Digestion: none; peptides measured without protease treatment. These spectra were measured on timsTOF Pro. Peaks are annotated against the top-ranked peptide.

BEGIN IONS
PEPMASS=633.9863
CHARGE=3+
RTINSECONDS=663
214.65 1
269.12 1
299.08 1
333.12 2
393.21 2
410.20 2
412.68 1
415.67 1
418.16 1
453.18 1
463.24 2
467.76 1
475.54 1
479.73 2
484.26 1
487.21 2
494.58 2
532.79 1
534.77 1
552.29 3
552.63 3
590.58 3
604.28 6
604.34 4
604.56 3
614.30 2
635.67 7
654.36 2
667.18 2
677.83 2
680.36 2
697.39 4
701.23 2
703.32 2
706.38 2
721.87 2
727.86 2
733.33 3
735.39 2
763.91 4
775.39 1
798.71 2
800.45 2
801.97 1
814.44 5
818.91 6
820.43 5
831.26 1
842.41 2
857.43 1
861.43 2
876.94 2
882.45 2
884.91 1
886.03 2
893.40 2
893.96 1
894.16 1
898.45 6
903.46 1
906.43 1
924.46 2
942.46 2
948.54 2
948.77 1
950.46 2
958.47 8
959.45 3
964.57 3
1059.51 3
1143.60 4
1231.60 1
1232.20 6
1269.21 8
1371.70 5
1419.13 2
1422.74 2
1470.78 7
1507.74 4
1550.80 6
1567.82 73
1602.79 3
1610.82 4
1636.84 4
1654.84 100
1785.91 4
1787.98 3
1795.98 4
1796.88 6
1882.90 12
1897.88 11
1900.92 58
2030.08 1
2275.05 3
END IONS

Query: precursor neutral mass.
1898.937 Da; that is (m/z − 1.00728) times 3.

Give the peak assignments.
604.28: y4 | 733.33: y5 | 861.43: y6 | 958.47: y7 | 1059.51: y8 | 1371.70: y11 | 1470.78: y12 | 1567.82: y13 | 1654.84: y14 | 552.29: y14^3+ | 1785.91: y15 | 333.12: b3 | 942.46: b9 | 677.83: y11-NH3^2+ | 1550.80: y13-NH3 | 1636.84: y14-H2O | 924.46: b9-H2O | 463.24: b9-NH3^2+ | 552.63: y14^3+ isotope

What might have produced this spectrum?
NMSPVGRVTPKEWRDQ [99%]